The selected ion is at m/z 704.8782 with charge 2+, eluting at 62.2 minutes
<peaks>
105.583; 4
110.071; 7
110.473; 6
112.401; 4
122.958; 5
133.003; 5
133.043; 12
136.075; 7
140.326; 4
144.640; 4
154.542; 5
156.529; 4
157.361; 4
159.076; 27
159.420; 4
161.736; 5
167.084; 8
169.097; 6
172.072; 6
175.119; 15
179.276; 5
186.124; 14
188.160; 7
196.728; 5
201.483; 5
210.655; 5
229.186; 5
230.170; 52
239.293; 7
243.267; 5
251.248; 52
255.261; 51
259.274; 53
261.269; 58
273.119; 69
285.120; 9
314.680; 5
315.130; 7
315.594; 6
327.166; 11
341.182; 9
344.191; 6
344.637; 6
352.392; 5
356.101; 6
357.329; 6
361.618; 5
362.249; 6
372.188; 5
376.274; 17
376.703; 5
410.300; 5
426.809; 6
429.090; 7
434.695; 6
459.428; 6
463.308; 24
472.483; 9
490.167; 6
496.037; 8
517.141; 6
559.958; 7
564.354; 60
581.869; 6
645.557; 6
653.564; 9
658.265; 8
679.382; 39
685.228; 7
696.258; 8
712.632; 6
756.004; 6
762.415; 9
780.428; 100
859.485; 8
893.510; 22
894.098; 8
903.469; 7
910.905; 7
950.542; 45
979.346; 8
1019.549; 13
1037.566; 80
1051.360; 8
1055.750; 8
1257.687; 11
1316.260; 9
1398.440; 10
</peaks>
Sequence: TGNVSGLTDTSK[TMT6plex] [0.99]
Molecular formula: C55[13C]4H102N15[15N]O23 | Monoisotopic mass: 1407.7408 Da | Share of listed intensity explained: 46% | Backbone bonds with an ion: 10 of 11 | Stretches of unproven order: T1-G2
Fragment matches:
- 376.274: y1
- 463.308: y2
- 564.354: y3
- 679.382: y4
- 780.428: y5
- 893.510: y6
- 950.542: y7
- 1037.566: y8
- 159.076: b2
- 273.119: b3
- 372.188: b4
- 762.415: y5-H2O
- 1019.549: y8-H2O
- 344.191: a4
- 172.072: int(GN)
- 230.170: intact tag

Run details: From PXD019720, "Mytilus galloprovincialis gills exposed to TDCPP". Sample: Mytilus galloprovincialis. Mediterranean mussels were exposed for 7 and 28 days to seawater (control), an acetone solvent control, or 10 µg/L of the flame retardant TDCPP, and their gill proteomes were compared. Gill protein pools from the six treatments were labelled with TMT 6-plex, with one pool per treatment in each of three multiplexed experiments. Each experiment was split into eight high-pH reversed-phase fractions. Sample conditions: run type: fraction series; material: gills; mixed conditions: control, solvent control (acetone) and TDCPP 10 µg/L at 7 and 28 days; extract: high pH reversed-phase peptide fraction; fraction: fraction 1. Digestion was done with trypsin. What were the spectra measured on? LTQ Orbitrap Elite.